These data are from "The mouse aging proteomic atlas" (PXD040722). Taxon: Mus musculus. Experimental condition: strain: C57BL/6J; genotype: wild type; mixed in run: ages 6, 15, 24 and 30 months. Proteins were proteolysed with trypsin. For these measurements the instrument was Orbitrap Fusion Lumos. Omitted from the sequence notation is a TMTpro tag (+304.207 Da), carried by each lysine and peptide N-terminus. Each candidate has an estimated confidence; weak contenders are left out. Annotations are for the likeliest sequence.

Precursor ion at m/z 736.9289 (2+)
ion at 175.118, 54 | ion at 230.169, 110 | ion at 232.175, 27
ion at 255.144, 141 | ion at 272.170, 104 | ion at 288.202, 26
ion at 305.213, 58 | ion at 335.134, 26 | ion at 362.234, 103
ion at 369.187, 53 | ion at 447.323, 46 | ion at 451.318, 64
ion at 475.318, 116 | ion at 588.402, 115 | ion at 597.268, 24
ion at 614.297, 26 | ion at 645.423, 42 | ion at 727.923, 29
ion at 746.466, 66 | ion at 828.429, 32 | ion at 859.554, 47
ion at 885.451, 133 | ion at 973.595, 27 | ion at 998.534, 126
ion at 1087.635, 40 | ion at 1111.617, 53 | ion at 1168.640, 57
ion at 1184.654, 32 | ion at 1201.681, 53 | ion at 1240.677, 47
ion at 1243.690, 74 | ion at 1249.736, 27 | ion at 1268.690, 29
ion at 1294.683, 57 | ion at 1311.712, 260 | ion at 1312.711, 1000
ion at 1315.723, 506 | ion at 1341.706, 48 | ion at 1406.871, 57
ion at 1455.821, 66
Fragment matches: 175.12 -> y1; 272.17 -> y2; 614.30 -> y5; 828.43 -> y7; 885.45 -> y8; 998.53 -> y9; 1111.62 -> y10; 362.23 -> b1; 475.32 -> b2; 588.40 -> b3; 645.42 -> b4; 746.47 -> b5; 859.55 -> b6; 973.60 -> b7; 1087.64 -> b8; 1201.68 -> b9; 255.14 -> y2-NH3; 369.19 -> y3-NH3; 597.27 -> y5-NH3; 1184.65 -> b9-NH3; 447.32 -> a2; 727.92 -> precursor-H2O++; 305.21 -> intact tag
Sequence: GLLGTLNNNPR, probability 0.99
Elemental formula: C57[13C]7H110N18[15N]2O19
Mass error: +0.1 ppm
Intensity explained: 38%
Bonds covered: 10 of 10
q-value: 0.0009
Taxon: Mus musculus
Neutral mass: 1471.843 Da
Order not fixed by the main ion series: none